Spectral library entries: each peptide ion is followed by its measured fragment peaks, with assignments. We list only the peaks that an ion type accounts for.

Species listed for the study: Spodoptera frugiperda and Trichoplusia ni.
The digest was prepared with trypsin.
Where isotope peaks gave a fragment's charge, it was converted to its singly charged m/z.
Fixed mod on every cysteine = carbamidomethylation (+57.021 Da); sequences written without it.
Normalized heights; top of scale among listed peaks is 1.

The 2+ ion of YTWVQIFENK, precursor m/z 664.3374
120.0812 / 0.39 imm F
129.1018 / 0.10 y(1)-18
136.0760 / 0.73 imm Y
159.0918 / 1.00 imm W
237.1232 / 0.54 a(2)
261.1570 / 0.14 y(2)
265.1208 / 0.12 b(2)
372.1868 / 0.23 y(3)-18
390.1990 / 0.13 y(3)
414.2156 / 0.11 WVQ internal
433.1873 / 0.13 b(3)-18
537.2652 / 0.36 y(4)
650.3579 / 0.20 y(5)
761.3891 / 0.40 y(6)-17
778.4094 / 0.48 y(6)
877.4781 / 0.35 y(7)
878.4857 / 0.35 y(7) M+1
1063.5530 / 0.17 y(8)
Conf.: almost certain, 99%

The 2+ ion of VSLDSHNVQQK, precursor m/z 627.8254
129.1028 / 0.12 y(1)-18
130.0865 / 0.04 y(1)-17
147.1128 / 0.11 y(1)
159.1128 / 0.10 a(2)
173.1282 / 0.09 SL-28 internal
187.1077 / 0.18 b(2)
201.1238 / 0.03 SL internal
257.1265 / 0.02 QQ internal
257.1615 / 0.09 y(2)-18
258.1450 / 0.12 y(2)-17
275.1719 / 0.09 y(2)
316.1507 / 0.07 SLD internal
339.1404 / 0.02 SHN internal
385.2200 / 0.09 y(3)-18
386.2044 / 0.09 y(3)-17
403.2308 / 0.07 y(3)
415.2220 / 0.07 b(4)
420.7199 / 0.20 y(7)(2+)
454.1683 / 0.02 DSHN internal
469.7197 / 0.02 y(8)-17(2+)
502.3005 / 0.04 y(4)
525.7693 / 0.04 y(9)-18(2+)
526.2646 / 0.04 y(9)-17(2+)
599.3163 / 0.02 y(5)-17
616.3428 / 0.19 y(5)
618.8245 / 0.10 prec-18(2+)
639.3118 / 0.03 b(6)
823.4022 / 0.03 y(7)-17
840.4353 / 0.27 y(7)
852.4232 / 0.22 b(8)
938.4416 / 0.07 y(8)-17
955.4601 / 0.60 y(8)
980.4852 / 0.20 b(9)
1068.5449 / 0.50 y(9)
1137.5610 / 0.09 y(10)-18
1155.5782 / 0.72 y(10)
1254.6479 / 1.00 prec
Conf.: almost certain, 99%